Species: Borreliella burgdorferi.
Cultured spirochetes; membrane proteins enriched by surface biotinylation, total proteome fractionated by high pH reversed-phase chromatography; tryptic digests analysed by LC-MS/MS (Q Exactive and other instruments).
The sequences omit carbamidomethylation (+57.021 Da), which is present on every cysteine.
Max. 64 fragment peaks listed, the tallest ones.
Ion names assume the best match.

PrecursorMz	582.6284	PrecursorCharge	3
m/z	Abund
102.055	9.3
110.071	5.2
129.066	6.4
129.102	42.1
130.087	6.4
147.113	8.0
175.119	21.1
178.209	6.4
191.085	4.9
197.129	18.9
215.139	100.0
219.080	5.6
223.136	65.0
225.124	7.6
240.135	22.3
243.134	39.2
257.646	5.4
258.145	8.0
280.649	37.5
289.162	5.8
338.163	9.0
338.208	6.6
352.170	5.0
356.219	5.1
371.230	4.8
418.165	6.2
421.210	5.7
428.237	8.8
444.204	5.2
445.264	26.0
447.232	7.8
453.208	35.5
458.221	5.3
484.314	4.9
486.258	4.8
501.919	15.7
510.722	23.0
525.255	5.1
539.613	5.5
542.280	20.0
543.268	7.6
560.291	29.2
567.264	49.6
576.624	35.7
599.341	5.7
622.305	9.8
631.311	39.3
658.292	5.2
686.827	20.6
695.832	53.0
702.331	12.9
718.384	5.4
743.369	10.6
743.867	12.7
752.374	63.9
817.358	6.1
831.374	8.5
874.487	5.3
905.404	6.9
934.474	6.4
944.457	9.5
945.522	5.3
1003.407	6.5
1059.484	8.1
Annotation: 102.055 is a1; 175.119 is y1; 215.139 is a2; 223.136 is y3(2+); 225.124 is b2-H2O; 240.135 is int(EK-H2O); 243.134 is b2; 258.145 is int(EK); 280.649 is y4(2+); 338.163 is y5(2+); 338.208 is b3-H2O; 356.219 is b3; 371.230 is int(LEK); 428.237 is y3-NH3; 444.204 is y7-H2O(2+); 445.264 is y3; 453.208 is y7(2+); 484.314 is int(ILEK); 486.258 is int(EKLD); 501.919 is y12(3+); 510.722 is y8(2+); 539.613 is y13(3+); 542.280 is y4-H2O; 543.268 is y4-NH3; 560.291 is y4; 567.264 is y9(2+); 576.624 is prec-H2O(3+); 622.305 is y10-H2O(2+); 631.311 is y10(2+); 658.292 is y5-NH3; 686.827 is y11-H2O(2+); 695.832 is y11(2+); 743.369 is y12-H2O(2+); 743.867 is y12-NH3(2+); 752.374 is y12(2+); 905.404 is y7; 1003.407 is y8-NH3
First choice: EILEKLDTEDN(+0.98)NRR
ID confidence: 0.99
Bond coverage: 11 of 13
Neutral mass: 1744.863 Da